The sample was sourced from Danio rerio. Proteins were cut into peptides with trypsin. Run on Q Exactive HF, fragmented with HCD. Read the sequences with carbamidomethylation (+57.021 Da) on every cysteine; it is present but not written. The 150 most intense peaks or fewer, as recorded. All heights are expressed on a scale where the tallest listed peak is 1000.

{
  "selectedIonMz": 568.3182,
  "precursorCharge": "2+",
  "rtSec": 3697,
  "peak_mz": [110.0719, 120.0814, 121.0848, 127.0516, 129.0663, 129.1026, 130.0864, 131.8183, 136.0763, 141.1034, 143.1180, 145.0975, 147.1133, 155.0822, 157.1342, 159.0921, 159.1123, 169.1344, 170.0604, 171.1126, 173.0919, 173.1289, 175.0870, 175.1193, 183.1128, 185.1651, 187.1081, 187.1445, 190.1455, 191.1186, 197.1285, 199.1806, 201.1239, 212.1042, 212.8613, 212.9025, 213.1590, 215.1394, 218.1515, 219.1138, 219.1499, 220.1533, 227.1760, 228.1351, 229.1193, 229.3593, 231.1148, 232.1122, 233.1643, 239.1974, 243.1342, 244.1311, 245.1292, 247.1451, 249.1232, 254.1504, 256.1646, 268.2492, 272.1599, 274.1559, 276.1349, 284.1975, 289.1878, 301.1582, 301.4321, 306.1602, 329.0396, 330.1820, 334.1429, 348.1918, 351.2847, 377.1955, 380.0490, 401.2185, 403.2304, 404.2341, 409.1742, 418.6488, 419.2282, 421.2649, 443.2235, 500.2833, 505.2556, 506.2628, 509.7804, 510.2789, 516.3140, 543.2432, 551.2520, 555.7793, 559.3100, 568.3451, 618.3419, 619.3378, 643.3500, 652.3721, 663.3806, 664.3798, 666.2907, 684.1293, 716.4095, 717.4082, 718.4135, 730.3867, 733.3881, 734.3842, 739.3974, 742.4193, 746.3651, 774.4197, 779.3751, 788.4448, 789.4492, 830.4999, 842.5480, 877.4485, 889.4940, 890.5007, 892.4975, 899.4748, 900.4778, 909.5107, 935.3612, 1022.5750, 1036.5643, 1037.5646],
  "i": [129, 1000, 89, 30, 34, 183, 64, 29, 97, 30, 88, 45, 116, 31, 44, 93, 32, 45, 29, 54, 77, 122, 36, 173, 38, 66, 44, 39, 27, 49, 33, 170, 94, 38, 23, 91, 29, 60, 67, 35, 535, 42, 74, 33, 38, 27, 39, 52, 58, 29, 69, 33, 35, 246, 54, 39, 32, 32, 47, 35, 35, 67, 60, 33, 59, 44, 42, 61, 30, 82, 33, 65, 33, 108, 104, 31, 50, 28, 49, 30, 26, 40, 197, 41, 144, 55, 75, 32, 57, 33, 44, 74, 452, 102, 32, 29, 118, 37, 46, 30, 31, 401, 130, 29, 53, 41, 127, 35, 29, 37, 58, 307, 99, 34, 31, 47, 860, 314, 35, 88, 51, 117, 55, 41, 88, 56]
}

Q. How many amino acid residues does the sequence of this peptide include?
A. Number of residues: 10.

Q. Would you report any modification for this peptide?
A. No, nothing to report.

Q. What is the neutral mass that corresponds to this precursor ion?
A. The m/z less the proton mass (1.00728), all multiplied by 2, is 1134.622 Da.

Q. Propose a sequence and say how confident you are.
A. VFTAVLQAMR
Assignment confidence: almost certain

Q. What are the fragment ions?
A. y1 = 175.1193, y2 = 306.1602, y3 = 377.1955, y4 = 505.2556, y5 = 618.3419, y6 = 717.4082, y7 = 788.4448, y8 = 889.4940, y9 = 1036.5643, b2 = 247.1451, b3 = 348.1918, b4 = 419.2282, y5-NH3^2 = 301.1582, y9-H2O^2 = 509.7804, b3-H2O = 330.1820, b4-H2O = 401.2185, b5-H2O = 500.2833, b7-NH3 = 742.4193, a2 = 219.1499, prec-H2O^2 = 559.3100, internal AV-CO = 143.1180, internal TA-CO = 145.0975, internal TA-H2O = 155.0822, internal AV = 171.1126, internal TA = 173.0919, internal VL-CO = 185.1651, internal VL = 213.1590, internal FT-H2O = 231.1148, internal FT = 249.1232, internal TAV-H2O = 254.1504, internal TAV = 272.1599, internal AVL = 284.1975, Imm-F = 120.0814, Imm-F M+1 = 121.0848, a2 M+1 = 220.1533, y4 M+1 = 506.2628, y9-H2O^2 M+1 = 510.2789, y6 M+1 = 718.4135, y7 M+1 = 789.4492, y8 M+1 = 890.5007, y9 M+1 = 1037.5646

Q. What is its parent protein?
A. Reticulon (rtn4b, Q4G5V0), residues 739 to 748.

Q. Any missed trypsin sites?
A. Zero.

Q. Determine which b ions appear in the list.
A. b2, b3 and b4.